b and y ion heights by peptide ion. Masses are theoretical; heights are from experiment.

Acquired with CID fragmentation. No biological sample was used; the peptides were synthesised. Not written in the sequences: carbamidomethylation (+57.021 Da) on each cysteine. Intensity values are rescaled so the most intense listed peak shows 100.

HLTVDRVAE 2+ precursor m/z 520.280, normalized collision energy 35
251.150 <42.0> b2
352.198 <4.0> b3
361.701 <4.0> b6++
411.235 <6.0> b7++
446.754 <19.0> b8++
451.266 <2.0> b4
474.267 <6.0> y4
566.293 <3.0> b5
589.294 <5.0> y5
688.362 <14.0> y6
789.410 <100.0> y7
821.463 <1.0> b7
892.500 <1.0> b8
902.494 <18.0> y8

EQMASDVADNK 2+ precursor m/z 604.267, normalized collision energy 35
258.108 <6.0> b2
261.156 <23.0> y2
376.183 <40.0> y3
389.149 <4.0> b3
410.196 <2.0> y8++
447.220 <77.0> y4
460.186 <3.0> b4
475.716 <35.0> y9++
539.745 <8.0> y10++
546.288 <31.0> y5
547.218 <16.0> b5
661.315 <50.0> y6
662.245 <15.0> b6
748.347 <100.0> y7
761.313 <7.0> b7
819.384 <47.0> y8
832.351 <9.0> b8
947.378 <7.0> b9
950.425 <47.0> y9
1061.420 <3.0> b10

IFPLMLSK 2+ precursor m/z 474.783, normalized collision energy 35
234.145 <3.0> y2
261.160 <41.0> b2
344.707 <26.0> y6++
688.406 <100.0> y6

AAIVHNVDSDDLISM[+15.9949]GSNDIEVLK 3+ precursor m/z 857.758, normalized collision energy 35
244.658 <3.1> y4++
260.197 <10.8> y2
301.200 <3.1> y5++
353.206 <3.1> b7++
355.234 <3.1> b4
358.713 <3.1> y6++
359.265 <15.4> y3
410.719 <4.6> b8++
415.735 <1.5> y7++
454.235 <4.6> b9++
459.251 <4.6> y8++
488.308 <21.5> y4
492.293 <6.2> b5
511.749 <3.1> b10++
561.279 <15.4> y10++
569.262 <30.8> b11++
601.392 <6.2> y5
604.795 <50.8> y11++
606.336 <7.7> b6
625.804 <47.7> b12++
661.337 <21.5> y12++
682.346 <44.6> b13++
705.404 <10.8> b7
716.419 <24.6> y6
717.879 <15.4> y13++
725.862 <32.3> b14++
775.393 <18.5> y14++
799.380 <33.8> b15++
820.431 <32.3> b8
827.891 <27.7> b16++
830.462 <84.6> y7
832.906 <16.9> y15++
871.407 <12.3> b17++
876.422 <6.2> y16++
907.463 <9.2> b9
917.494 <21.5> y8
928.428 <4.6> b18++
933.935 <9.2> y17++
974.515 <86.1> y9
983.470 <10.8> y18++
985.942 <16.9> b19++
1022.490 <6.2> b10
1040.491 <9.2> y19++
1042.484 <49.2> b20++
1107.005 <49.2> b21++
1109.021 <10.8> y20++
1121.551 <26.1> y10
1137.517 <10.8> b11
1156.539 <58.4> b22++
1158.555 <4.6> y21++
1208.583 <100.0> y11
1213.081 <67.7> b23++
1215.097 <3.1> y22++
1250.601 <36.9> b12
1321.667 <12.3> y12
1363.685 <43.1> b13
1434.751 <3.1> y13
1450.717 <4.6> b14

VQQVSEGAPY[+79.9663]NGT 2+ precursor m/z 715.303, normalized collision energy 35
356.193 <2.0> b3
455.261 <11.0> b4
534.160 <2.0> y4
542.293 <3.0> b5
631.212 <92.0> y5
671.336 <9.0> b6
702.249 <5.0> y6
728.357 <2.0> b7
759.271 <7.0> y7
799.394 <100.0> b8
888.313 <4.0> y8
975.346 <13.0> y9
1074.414 <1.0> y10
1139.477 <2.0> b10
1253.520 <2.0> b11

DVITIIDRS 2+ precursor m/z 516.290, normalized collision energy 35
215.103 <27.0> b2
262.151 <6.0> y2
302.177 <1.0> y5++
328.187 <25.0> b3
352.701 <1.0> y6++
377.178 <24.0> y3
409.243 <23.0> y7++
429.234 <20.0> b4
458.777 <4.0> y8++
463.769 <100.0> b8++
490.262 <90.0> y4
542.318 <29.0> b5
603.346 <29.0> y5
655.403 <18.0> b6
704.394 <66.0> y6
770.429 <3.0> b7
817.478 <33.0> y7
926.531 <21.0> b8

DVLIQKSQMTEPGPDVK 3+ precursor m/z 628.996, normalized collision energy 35
215.103 <14.0> b2
246.181 <4.0> y2
306.671 <6.0> y6++
328.187 <21.0> b3
371.193 <2.0> y7++
392.732 <2.0> b7++
421.716 <3.0> y8++
441.271 <19.0> b4
456.761 <5.0> b8++
458.261 <3.0> y4
487.237 <5.0> y9++
515.282 <8.0> y5
522.281 <7.0> b9++
551.266 <10.0> y10++
569.329 <5.0> b5
572.805 <12.0> b10++
594.782 <6.0> y11++
612.335 <100.0> y6
637.326 <5.0> b11++
658.829 <7.0> y12++
697.424 <2.0> b6
714.364 <12.0> b13++
722.859 <53.0> y13++
741.378 <8.0> y7
779.401 <41.0> y14++
784.456 <1.0> b7
820.403 <2.0> b15++
835.943 <64.0> y15++
842.425 <14.0> y8
869.938 <3.0> b16++
912.515 <5.0> b8
973.466 <5.0> y9
1043.555 <2.0> b9
1101.525 <2.0> y10
1144.603 <2.0> b10
1273.646 <3.0> b11

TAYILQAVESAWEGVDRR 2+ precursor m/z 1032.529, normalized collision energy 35
331.220 <98.0> y2
336.155 <19.6> b3
446.247 <11.8> y3
449.239 <17.7> b4
545.315 <13.7> y4
562.324 <19.6> b5
602.337 <60.8> y5
652.323 <3.9> y11++
687.842 <23.5> y12++
690.382 <17.7> b6
731.379 <11.8> y6
751.871 <9.8> y13++
761.419 <47.1> b7
808.413 <27.4> y14++
860.488 <35.3> b8
864.955 <27.4> y15++
917.459 <19.6> y7
945.473 <23.5> b17++
946.487 <43.1> y16++
982.005 <29.4> y17++
988.496 <72.6> y8
989.530 <100.0> b9
1075.528 <62.7> y9
1076.562 <52.9> b10
1147.599 <31.4> b11
1204.571 <13.7> y10
1303.639 <11.8> y11
1333.679 <23.5> b12
1374.676 <11.8> y12
1462.721 <37.3> b13
1502.735 <7.8> y13
1519.743 <7.8> b14
1615.819 <2.0> y14
1618.811 <9.8> b15
1733.838 <13.7> b16
1889.939 <19.6> b17
1891.966 <11.8> y16

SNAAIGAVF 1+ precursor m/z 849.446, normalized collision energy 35
344.156 <2.0> b4
457.241 <9.0> b5
506.297 <7.0> y5
514.262 <3.0> b6
577.334 <3.0> y6
585.299 <25.0> b7
648.372 <5.0> y7
684.367 <100.0> b8

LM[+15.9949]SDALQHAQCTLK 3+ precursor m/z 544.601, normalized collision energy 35
261.127 <6.0> b2
348.159 <1.0> b3
429.219 <4.0> y7++
456.716 <3.0> b8++
463.186 <1.0> b4
492.234 <2.0> b9++
493.248 <1.0> y8++
585.308 <9.0> y10++
642.822 <8.0> y11++
649.334 <2.0> y5
686.338 <100.0> y12++
686.803 <41.0> b12++
720.371 <5.0> y6
759.856 <21.0> y13++
857.430 <3.0> y7

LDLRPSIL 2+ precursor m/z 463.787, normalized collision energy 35
132.102 <4.0> y1
229.118 <97.0> b2
245.186 <15.0> y2
298.182 <4.0> b5++
332.218 <9.0> y3
341.698 <4.0> b6++
342.202 <4.0> b3
349.732 <4.0> y6++
398.240 <75.0> b7++
407.245 <68.0> y7++
429.271 <65.0> y4
498.303 <71.0> b4
585.372 <16.0> y5
682.388 <15.0> b6
698.456 <56.0> y6
795.472 <100.0> b7
813.483 <12.0> y7

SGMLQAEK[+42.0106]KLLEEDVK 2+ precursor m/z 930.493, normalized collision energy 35
276.101 <6.0> b3
361.208 <19.0> y3
389.185 <7.0> b4
444.218 <1.0> b8++
487.282 <8.0> y8++
490.251 <27.0> y4
508.266 <11.0> b9++
517.244 <8.0> b5
564.808 <7.0> b10++
572.335 <4.0> y9++
588.281 <10.0> b6
619.293 <39.0> y5
621.350 <10.0> b11++
636.856 <5.0> y10++
672.374 <8.0> y11++
685.871 <7.0> b12++
717.324 <19.0> b7
732.377 <44.0> y6
736.404 <6.0> y12++
750.392 <9.0> b13++
792.946 <27.0> y13++
807.906 <22.0> b14++
845.461 <59.0> y7
857.440 <7.0> b15++
858.466 <16.0> y14++
886.977 <5.0> y15++
887.429 <8.0> b8
1015.524 <100.0> b9
1128.608 <62.0> b10
1143.662 <53.0> y9
1241.692 <54.0> b11
1272.705 <40.0> y10
1343.742 <59.0> y11
1370.735 <30.0> b12
1471.800 <18.0> y12
1499.777 <13.0> b13
1584.884 <2.0> y13
1614.804 <68.0> b14
1713.873 <8.0> b15
1715.925 <5.0> y14

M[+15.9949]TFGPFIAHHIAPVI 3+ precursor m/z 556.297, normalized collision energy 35
231.170 <3.0> y2
249.090 <5.0> b2
328.223 <49.0> y3
396.159 <3.0> b3
399.260 <7.0> y4
429.253 <1.0> y8++
485.795 <2.0> y9++
578.274 <3.0> b10++
634.816 <16.0> b11++
636.367 <11.0> y12++
649.403 <1.0> y6
670.334 <100.0> b12++
697.301 <2.0> b6
709.901 <40.0> y13++
718.861 <6.0> b13++
760.425 <17.0> y14++
768.395 <90.0> b14++
786.462 <1.0> y7
810.385 <1.0> b7
857.499 <1.0> y8

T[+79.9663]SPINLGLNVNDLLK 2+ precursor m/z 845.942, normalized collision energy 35
260.197 <3.0> y2
373.281 <4.0> y3
479.190 <2.0> b4
488.308 <7.0> y4
593.233 <1.0> b5
602.351 <17.0> y5
606.851 <1.0> y11++
701.419 <15.0> y6
706.317 <5.0> b6
711.919 <100.0> y13++
755.435 <9.0> y14++
763.339 <2.0> b7
815.462 <40.0> y7
876.423 <2.0> b8
928.546 <24.0> y8
985.568 <58.0> y9
1089.534 <2.0> b10
1098.652 <15.0> y10
1203.577 <3.0> b11
1212.695 <11.0> y11
1325.779 <9.0> y12
1422.832 <3.0> y13
1544.772 <2.0> b14